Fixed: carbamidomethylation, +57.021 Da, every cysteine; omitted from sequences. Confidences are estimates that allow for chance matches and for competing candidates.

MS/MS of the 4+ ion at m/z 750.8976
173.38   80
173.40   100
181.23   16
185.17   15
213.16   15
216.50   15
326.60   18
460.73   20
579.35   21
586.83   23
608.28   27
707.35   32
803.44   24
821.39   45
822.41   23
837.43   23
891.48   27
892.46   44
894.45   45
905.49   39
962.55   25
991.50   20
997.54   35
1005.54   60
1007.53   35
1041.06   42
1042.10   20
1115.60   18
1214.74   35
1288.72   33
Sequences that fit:
1) DHQGAVVNVASIGGLHVEPLIGWYNVQK, probability 0.90
Molecular formula: C136H210N38O39
Calculated mass: 2999.5617 Da
Error: -0.1 ppm
Share of listed intensity explained: 48%
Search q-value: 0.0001
Protein match: Diacetyl reductase [(S)-acetoin forming] (budC, A0A0D8FRR9)
Measured neutral mass: 2999.561 Da
Order not fixed by the main ion series: D1-V6, S11-I12, G13-E18, P19-L20, W23-K28
Fragment assignments: 460.73 b9++, 608.28 b6, 707.35 b7, 821.39 b8, 837.43 y6, 892.46 b18++, 894.45 y7, 905.49 y16++, 991.50 b10, 997.54 b20++, 1005.54 y18++, 1007.53 y8, 1041.06 y19++

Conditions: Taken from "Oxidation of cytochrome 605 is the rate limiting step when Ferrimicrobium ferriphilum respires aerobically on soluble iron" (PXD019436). Organism of origin: Ferrimicrobium acidiphilum DSM 19497. The proteins had been digested by trypsin. Acquisition: HCD on Orbitrap Fusion.